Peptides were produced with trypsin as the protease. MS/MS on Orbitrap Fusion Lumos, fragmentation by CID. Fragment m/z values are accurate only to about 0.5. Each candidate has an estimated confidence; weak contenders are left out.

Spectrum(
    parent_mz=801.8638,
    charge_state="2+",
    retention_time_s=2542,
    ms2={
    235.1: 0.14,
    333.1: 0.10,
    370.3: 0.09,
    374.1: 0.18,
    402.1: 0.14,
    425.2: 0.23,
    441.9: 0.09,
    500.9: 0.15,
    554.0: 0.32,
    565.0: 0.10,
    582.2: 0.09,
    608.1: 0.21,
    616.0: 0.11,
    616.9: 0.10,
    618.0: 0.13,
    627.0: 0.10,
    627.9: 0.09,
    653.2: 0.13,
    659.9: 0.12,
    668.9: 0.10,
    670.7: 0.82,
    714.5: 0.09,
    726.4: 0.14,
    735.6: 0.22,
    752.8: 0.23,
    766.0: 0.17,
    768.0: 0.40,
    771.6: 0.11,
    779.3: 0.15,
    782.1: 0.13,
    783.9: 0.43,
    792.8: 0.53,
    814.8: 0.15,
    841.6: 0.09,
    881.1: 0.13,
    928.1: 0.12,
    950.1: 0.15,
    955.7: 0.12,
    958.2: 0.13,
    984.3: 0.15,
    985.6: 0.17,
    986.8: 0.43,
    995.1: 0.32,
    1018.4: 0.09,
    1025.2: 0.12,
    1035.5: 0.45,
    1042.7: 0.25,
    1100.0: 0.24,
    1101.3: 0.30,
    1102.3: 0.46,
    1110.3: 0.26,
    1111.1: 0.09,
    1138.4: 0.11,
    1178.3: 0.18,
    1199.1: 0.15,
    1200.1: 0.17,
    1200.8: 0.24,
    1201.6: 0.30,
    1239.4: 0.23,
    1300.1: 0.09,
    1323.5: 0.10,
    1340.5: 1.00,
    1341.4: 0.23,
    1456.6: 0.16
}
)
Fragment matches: 425.2 -> y3; 554.0 -> y4; 653.2 -> y5; 768.0 -> y6; 881.1 -> y7; 995.1 -> y8; 1110.3 -> y9; 1239.4 -> y10; 1340.5 -> y11; 670.7 -> y11^2; 608.1 -> b5; 950.1 -> b8; 1178.3 -> b10; 1456.6 -> b12; 235.1 -> a2; 1323.5 -> b11-H2O or y11-NH3; 792.8 -> precursor-H2O^2; 1111.1 -> y9+i
Sequence: YVTEDNLDVEYDK
Posterior probability: 99%
Mods: none | Error: +2.1 ppm